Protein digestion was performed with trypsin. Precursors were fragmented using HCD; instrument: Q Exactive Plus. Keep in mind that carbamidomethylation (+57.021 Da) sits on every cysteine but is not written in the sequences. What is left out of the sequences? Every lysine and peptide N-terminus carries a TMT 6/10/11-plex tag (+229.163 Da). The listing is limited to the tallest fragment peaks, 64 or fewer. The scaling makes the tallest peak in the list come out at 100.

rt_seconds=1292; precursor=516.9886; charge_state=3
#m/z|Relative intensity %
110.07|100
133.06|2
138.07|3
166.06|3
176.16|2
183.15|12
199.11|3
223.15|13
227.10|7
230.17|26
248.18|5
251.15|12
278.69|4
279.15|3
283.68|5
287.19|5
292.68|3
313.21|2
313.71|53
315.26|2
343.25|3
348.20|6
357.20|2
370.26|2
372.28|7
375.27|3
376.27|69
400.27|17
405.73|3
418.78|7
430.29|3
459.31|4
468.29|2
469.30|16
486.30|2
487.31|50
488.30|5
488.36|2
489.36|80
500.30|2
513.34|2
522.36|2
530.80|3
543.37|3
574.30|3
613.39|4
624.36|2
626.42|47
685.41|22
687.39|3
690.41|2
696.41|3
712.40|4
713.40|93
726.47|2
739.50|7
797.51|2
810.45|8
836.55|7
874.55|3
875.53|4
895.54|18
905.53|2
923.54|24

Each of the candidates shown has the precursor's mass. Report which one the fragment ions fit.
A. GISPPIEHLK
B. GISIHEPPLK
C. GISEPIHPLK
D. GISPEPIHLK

The answer is D.

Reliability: 99%
Identified fragments: {"immonium H": 110.07, "b5": 713.40, "y2": 489.36, "y1": 376.27, "y3++": 313.71, "b3": 487.31, "y3": 626.42, "tag ion": 230.17, "b7": 923.54, "a5": 685.41, "a7": 895.54, "b2": 400.27, "b3-H2O": 469.30, "internal-IH-CO": 223.15, "internal-IH": 251.15, "b6": 810.45, "y5": 836.55, "y4": 739.50, "a2": 372.28, "internal-PE": 227.10, "y5++": 418.78, "internal-PIH": 348.20, "b1": 287.19, "a3": 459.31, "internal-PE-CO": 199.11, "b8++": 530.80, "internal-PEPIH": 574.30, "y4++": 370.26, "b7-H2O": 905.53}